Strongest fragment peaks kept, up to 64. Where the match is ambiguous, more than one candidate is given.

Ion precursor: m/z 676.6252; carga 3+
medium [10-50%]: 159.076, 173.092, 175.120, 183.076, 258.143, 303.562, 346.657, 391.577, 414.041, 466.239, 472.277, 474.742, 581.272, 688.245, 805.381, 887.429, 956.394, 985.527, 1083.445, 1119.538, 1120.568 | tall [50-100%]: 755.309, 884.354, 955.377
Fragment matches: y1 +R at 175.12, y3 +QY at 466.24, y4 +D at 581.27, y5 +C[+71.0371] at 755.31, y6 +E at 884.35, y7 +A at 955.38, y8 +Q at 1083.45, b2-H2O at 183.08, a2 at 173.09, internal SGL at 258.14
Likeliest peptide: EAEETQSGLQAEC[+71.0371]DQYR - 0.90
PTMs: propionamide on C13
Molecular formula: C81H126N24O35S
Mass error: -0.0 ppm
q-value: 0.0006
From protein: Ribosome binding protein 1 (RRBP1, F1MDC1)
Protein positions: 1265-1281
Species: Bos taurus
Measured neutral mass: 2026.854 Da

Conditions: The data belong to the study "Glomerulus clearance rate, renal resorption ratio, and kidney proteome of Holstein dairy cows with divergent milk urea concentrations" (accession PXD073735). Taxonomy: Bos taurus. The sample: strain: German Holstein; material: kidney cortex and medulla; medium: total mixed ration, 15% crude protein. The peptides result from digestion with trypsin. Source instrument: Q Exactive HF.